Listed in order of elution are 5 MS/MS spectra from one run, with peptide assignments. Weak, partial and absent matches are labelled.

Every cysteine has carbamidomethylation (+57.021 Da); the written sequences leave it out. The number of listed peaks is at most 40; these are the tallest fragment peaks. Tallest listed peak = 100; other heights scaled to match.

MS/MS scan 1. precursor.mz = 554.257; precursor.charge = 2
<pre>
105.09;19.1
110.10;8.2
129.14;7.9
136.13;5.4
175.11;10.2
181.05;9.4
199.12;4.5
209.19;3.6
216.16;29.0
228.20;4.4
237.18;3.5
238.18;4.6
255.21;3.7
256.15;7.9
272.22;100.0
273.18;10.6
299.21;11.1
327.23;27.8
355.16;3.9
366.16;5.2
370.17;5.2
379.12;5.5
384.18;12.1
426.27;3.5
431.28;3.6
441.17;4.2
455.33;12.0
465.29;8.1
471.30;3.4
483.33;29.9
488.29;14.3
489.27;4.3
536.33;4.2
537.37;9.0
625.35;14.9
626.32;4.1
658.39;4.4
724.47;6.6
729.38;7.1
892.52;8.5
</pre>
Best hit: MDHVHPSER - 95%
Monoisotopic mass: 1106.4927 Da
Protein's organism: Trypanosoma brucei
Peak assignments: 110.10 -> immonium H, 175.11 -> y1, 366.16 -> b3-H2O, 384.18 -> b3, 431.28 -> y7 2+, 465.29 -> b4-H2O, 471.30 -> y4-NH3, 483.33 -> b4, 488.29 -> y4, 489.27 -> y4 iso1, 625.35 -> y5, 626.32 -> y5 iso1, 724.47 -> y6

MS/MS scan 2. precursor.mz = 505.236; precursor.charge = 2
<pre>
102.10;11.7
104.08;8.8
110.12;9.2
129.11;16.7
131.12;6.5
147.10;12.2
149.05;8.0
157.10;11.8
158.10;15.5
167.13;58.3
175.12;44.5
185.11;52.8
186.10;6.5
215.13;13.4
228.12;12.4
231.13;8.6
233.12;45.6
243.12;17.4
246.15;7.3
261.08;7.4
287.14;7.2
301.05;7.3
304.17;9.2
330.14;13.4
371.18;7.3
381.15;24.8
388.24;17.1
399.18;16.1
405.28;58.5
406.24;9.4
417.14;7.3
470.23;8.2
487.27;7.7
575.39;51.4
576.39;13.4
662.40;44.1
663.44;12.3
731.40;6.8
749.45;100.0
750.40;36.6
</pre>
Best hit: EMSSAVTER - 95%
Monoisotopic mass: 1008.4546 Da
Protein's organism: Trypanosoma brucei
Peak assignments: 102.10 -> a1, 104.08 -> immonium M, 157.10 -> y1-H2O, 158.10 -> y1-NH3, 175.12 -> y1, 233.12 -> a2, 243.12 -> b2-H2O, 261.08 -> b2, 287.14 -> y2-NH3, 304.17 -> y2, 330.14 -> b3-H2O, 388.24 -> y3-NH3, 405.28 -> y3, 406.24 -> y3 iso1, 417.14 -> b4-H2O, 487.27 -> y4-NH3, 575.39 -> y5, 576.39 -> y5 iso1, 662.40 -> y6, 663.44 -> y6 iso1, 731.40 -> y7-H2O, 749.45 -> y7, 750.40 -> y7 iso1

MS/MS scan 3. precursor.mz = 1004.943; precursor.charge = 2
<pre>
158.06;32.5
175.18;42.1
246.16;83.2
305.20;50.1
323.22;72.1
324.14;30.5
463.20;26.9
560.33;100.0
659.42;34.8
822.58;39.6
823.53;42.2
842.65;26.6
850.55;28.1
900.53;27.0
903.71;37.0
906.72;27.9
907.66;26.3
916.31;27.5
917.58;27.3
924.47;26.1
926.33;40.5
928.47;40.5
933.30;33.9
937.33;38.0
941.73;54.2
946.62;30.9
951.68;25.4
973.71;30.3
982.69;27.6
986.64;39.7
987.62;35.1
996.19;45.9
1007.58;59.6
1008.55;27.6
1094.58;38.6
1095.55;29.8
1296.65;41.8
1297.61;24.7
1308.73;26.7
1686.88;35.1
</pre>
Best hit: no reliable match

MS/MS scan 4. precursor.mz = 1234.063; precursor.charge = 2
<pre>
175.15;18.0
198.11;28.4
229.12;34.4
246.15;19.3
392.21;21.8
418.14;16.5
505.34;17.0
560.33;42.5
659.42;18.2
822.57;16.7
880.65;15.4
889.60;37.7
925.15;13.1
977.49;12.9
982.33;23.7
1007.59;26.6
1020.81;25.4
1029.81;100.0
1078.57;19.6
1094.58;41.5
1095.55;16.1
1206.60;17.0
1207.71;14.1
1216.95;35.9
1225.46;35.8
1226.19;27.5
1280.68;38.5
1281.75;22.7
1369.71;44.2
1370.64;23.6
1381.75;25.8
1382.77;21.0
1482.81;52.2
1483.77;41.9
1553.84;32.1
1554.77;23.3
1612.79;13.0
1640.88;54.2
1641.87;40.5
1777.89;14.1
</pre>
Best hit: GSALPSSANAEIYQTGEEEEGTAR - 90%
Monoisotopic mass: 2466.1147 Da
Protein's organism: Trypanosoma brucei
Peak assignments: 175.15 -> y1, 198.11 -> b3-H2O, 229.12 -> y2-NH3, 246.15 -> y2, 977.49 -> y9, 1078.57 -> y10, 1206.60 -> y11, 1207.71 -> y11 iso1, 1225.46 -> prec-H2O 2+, 1369.71 -> y12, 1370.64 -> y12 iso1, 1482.81 -> y13, 1483.77 -> y13 iso1, 1777.89 -> a18

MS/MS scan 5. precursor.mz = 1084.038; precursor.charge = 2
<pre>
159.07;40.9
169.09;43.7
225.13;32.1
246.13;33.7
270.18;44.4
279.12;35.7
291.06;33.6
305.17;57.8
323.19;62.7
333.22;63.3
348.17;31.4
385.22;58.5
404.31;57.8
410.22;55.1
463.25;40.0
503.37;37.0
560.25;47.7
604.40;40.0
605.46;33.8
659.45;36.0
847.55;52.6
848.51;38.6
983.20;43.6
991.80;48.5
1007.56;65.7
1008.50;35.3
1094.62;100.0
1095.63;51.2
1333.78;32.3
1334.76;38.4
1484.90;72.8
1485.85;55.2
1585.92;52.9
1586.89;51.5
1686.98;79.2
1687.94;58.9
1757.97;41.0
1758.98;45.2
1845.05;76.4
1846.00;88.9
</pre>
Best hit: no confident match

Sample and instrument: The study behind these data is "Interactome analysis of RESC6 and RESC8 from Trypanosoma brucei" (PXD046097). Sample organism: Trypanosoma brucei. The study asks how the organizer protein RESC14 shapes protein interactions within the RNA editing substrate binding complex in Trypanosoma brucei mitochondria. RESC6 and RESC8 were TurboID-tagged in a RESC14 RNAi background, biotinylated mitochondrial proteins were pulled down with streptavidin, and the parental 29-13 cells served as the negative control. Cleavage enzyme: trypsin. Precursors were fragmented using HCD; instrument: Orbitrap Fusion Lumos. Fragment masses are of low resolution, good to about 0.5 m/z.